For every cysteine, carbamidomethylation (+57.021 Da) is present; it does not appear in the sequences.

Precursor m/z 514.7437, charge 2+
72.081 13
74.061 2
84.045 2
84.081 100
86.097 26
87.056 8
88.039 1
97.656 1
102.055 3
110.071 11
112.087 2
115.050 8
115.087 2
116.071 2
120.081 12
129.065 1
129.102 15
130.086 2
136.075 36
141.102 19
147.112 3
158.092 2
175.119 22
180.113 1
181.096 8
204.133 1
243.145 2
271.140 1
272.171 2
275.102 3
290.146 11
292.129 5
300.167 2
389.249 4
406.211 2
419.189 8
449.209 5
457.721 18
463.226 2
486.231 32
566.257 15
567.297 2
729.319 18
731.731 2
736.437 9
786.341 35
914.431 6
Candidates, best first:
  K(+114.04)GYFEDR (prob. 0.99)
Mods: a diglycine remnant of ubiquitin on K1
Formula: C45H65N13O15
Calculated monoisotopic mass: 1027.4723 Da
Precursor mass error: +0.5 ppm
Share of listed intensity explained: 36%
Backbone bonds with an ion: 6 of 6
Stretches of unproven order: none
Labelled peaks:
72.081 13 unassigned
74.061 2 unassigned
84.045 2 immonium E-H2O
84.081 100 unassigned
86.097 26 unassigned
87.056 8 unassigned
88.039 1 immonium D
97.656 1 unassigned
102.055 3 immonium E
110.071 11 unassigned
112.087 2 immonium R-NH3
115.050 8 unassigned
115.087 2 unassigned
116.071 2 unassigned
120.081 12 immonium F
129.065 1 unassigned
129.102 15 unassigned
130.086 2 unassigned
136.075 36 immonium Y
141.102 19 unassigned
147.112 3 unassigned
158.092 2 y1-NH3
175.119 22 y1
180.113 1 unassigned
181.096 8 unassigned
204.133 1 unassigned
243.145 2 unassigned
271.140 1 unassigned
272.171 2 a2
275.102 3 unassigned
290.146 11 y2
292.129 5 unassigned
300.167 2 b2
389.249 4 unassigned
406.211 2 unassigned
419.189 8 y3
449.209 5 unassigned
457.721 18 unassigned
463.226 2 b3
486.231 32 unassigned
566.257 15 y4
567.297 2 unassigned
729.319 18 y5
731.731 2 unassigned
736.437 9 unassigned
786.341 35 y6
914.431 6 unassigned

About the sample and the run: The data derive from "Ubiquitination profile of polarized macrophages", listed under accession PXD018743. Sampled organism(s): Mus musculus. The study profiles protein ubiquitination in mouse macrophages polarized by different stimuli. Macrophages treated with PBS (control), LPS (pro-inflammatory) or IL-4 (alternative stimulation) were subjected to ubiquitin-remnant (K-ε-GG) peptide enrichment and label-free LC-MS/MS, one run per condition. The sample: material: macrophages; treatment: interleukin-4; extract: K-ε-GG ubiquitin remnant peptide enrichment. Enzyme: trypsin. The mass spectrometer used was Q Exactive, with HCD as the fragmentation method.